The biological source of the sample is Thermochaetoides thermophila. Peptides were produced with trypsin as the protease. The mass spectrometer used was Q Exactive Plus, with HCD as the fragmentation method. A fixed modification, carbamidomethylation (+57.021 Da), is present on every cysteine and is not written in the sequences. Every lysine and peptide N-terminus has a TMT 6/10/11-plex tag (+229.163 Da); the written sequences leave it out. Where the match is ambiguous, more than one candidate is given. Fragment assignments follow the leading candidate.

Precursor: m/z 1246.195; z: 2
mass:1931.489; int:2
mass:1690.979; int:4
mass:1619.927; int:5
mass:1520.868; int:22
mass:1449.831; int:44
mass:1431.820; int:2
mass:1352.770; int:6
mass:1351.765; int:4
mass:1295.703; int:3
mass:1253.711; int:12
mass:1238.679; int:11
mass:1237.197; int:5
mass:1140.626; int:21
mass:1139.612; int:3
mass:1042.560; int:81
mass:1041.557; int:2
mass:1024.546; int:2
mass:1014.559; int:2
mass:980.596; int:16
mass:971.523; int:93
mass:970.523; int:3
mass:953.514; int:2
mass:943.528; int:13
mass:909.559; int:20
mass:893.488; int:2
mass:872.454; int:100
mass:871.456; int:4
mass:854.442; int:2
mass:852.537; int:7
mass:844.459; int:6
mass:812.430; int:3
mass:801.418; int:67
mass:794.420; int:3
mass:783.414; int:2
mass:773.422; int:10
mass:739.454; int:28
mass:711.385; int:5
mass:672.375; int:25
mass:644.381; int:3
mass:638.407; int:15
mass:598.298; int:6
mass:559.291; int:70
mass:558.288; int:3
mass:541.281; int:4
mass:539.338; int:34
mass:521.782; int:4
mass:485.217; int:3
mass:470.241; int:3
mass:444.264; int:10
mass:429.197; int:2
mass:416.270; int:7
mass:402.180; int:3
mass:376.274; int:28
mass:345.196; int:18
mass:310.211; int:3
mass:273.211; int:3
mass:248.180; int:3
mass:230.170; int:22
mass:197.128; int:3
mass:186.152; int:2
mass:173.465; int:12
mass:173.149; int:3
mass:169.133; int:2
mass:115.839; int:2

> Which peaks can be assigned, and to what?
  376.274 y1
  539.338 y2
  638.407 y3
  739.454 y4
  852.537 y5
  909.559 y6
  980.596 y7
  1140.626 y8
  1253.711 y9
  1352.770 y10
  1449.831 y11
  1520.868 y12
  1619.927 y13
  1690.979 y14
  345.196 b1
  444.264 b2
  559.291 b3
  672.375 b4
  801.418 b5
  872.454 b6
  971.523 b7
  1042.560 b8
  1139.612 b9
  1238.679 b10
  1351.765 b11
  1431.820 y11-H2O
  541.281 b3-H2O
  783.414 b5-H2O
  854.442 b6-H2O
  953.514 b7-H2O
  1024.546 b8-H2O
  416.270 a2
  644.381 a4
  773.422 a5
  844.459 a6
  943.528 a7
  1014.559 a8
  1237.197 precursor-H2O++
  169.133 PV-CO internal
  197.128 PV internal
  310.211 PVL internal
  402.180 LCAG internal
  429.197 DLEA internal
  470.241 PVLC internal
  598.298 PVLCAG internal
  230.170 whole tag

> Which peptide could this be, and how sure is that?
DVDLEAVAPVLCAGITVYK (0.99)

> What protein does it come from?
alcohol dehydrogenase (CTHT_0004620, G0RXX4, Chaetomium thermophilum), residues 146 to 164.

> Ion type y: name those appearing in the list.
y1, y2, y3, y4, y5, y6, y7, y8, y9, y10, y11, y12, y13 and y14.

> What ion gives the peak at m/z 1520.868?
The signal at m/z 1520.868 is annotated y12: the last 12 residues (APVLCAGITVYK), charge 1+.